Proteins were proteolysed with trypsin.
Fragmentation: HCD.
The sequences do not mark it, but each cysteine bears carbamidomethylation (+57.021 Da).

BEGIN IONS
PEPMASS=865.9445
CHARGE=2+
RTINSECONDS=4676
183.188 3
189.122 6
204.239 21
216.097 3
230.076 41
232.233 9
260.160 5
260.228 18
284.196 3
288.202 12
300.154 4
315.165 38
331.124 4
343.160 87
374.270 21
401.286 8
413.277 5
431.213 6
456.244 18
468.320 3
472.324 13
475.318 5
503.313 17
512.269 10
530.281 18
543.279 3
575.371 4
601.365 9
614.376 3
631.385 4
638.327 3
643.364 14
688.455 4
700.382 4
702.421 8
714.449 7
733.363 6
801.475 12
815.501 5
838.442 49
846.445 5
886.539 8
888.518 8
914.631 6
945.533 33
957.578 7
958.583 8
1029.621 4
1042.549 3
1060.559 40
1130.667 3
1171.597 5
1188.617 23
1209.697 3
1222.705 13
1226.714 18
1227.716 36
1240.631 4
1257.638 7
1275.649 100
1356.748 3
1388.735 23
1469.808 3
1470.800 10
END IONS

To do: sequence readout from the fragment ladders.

Precursor: m/z 865.9445; charge: 2+; neutral mass: 1729.874 Da.

From the C-terminus, the y series, with water plus one proton (19.018) as its origin:
y2 288.202: +269.184 = a gap consistent with L/I + R
y3 401.286: +113.084 = L/I
y4 472.324: +71.038 = A
y5 601.365: +129.041 = E
y6 714.449: +113.084 = L/I
y7 801.475: +87.026 = S
y8 888.518: +87.043 = S
y9 945.533: +57.015 = G
y10 1060.559: +115.026 = D
y11 1188.617: +128.058 = Q
y12 1275.649: +87.032 = S
y13 1388.735: +113.086 = L/I
Beyond the last y ion, up to the whole peptide (MH+): 342.15 = a gap of unknown composition

b series, read from the N-terminus, starting from a proton (1.007):
b2 230.076: +229.069 = a gap consistent with D + N
b3 343.160: +113.084 = L/I
b4 456.244: +113.084 = L/I
b5 543.279: +87.035 = S

What the steps support is [gap 229.069]LLSQDGSSLEAL[gap 269.184]; they leave the rest open. Mass does not tell L from I, so L stands for either.

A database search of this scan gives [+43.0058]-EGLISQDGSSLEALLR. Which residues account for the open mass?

The gap of 229.069 is [+43.0058]-EG, calculated 229.070.
The gap of 269.184 is LR, calculated 269.185.
Total: 1729.885 Da calculated, 1729.874 Da from the precursor.

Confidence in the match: 99%
Ions assigned: 288.20 y2, 401.29 y3, 472.32 y4, 601.37 y5, 714.45 y6, 801.48 y7, 888.52 y8, 945.53 y9, 1060.56 y10, 1188.62 y11, 1275.65 y12, 638.33 y12^2, 1388.74 y13, 230.08 b2, 343.16 b3, 456.24 b4, 543.28 b5, 1042.55 y10-H2O, 1171.60 y11-NH3, 1257.64 y12-H2O, 315.17 a3, 216.10 internal-SQ, 284.20 internal-GLI, 331.12 internal-SQD